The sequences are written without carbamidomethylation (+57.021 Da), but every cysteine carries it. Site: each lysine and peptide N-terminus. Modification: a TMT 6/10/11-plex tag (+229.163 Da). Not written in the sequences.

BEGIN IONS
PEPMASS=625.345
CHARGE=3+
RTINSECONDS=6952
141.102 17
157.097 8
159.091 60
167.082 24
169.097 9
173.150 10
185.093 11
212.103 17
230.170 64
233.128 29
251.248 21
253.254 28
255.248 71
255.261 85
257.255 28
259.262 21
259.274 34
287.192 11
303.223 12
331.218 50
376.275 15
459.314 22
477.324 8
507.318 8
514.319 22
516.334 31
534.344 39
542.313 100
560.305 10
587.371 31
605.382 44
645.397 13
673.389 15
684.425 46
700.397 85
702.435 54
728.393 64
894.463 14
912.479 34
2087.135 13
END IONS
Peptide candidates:
* TPNWPSPYPAGTK: firm, 99%
Modified residues: only the fixed ones; Intensity explained: 69%; Backbone bonds with an ion: 9 of 12; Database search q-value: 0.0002; Measured neutral mass: 1873.013 Da; Residues whose order the peaks leave open: P2-N3, P5-S6, P7-Y8
Explained peaks:
mz,ion
376.28,y1
477.32,y2
534.34,y3
605.38,y4
702.44,y5
331.22,b1
542.31,b3
728.39,b4
912.48,b6
459.31,y2-H2O
516.33,y3-H2O
587.37,y4-H2O
684.43,y5-H2O
894.46,b6-H2O
303.22,a1
514.32,a3
700.40,a4
141.10,int(PA-CO)
157.10,int(PS-CO)
167.08,int(PS-H2O)
169.10,int(PA)
185.09,int(PS)
212.10,int(PN)
159.09,immonium W
230.17,tag ion

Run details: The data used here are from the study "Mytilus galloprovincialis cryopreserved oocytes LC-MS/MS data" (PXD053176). Sample organism: Mytilus galloprovincialis. Conditions of this sample: material: oocytes; multiplexed conditions: seawater control, DMSO 1.5 M, ethylene glycol 1.5 M, each cryoprotectant with flash freezing or monitored slow freezing; fraction: 7. Enzymatic digestion was performed using trypsin. Source instrument: LTQ Orbitrap Elite.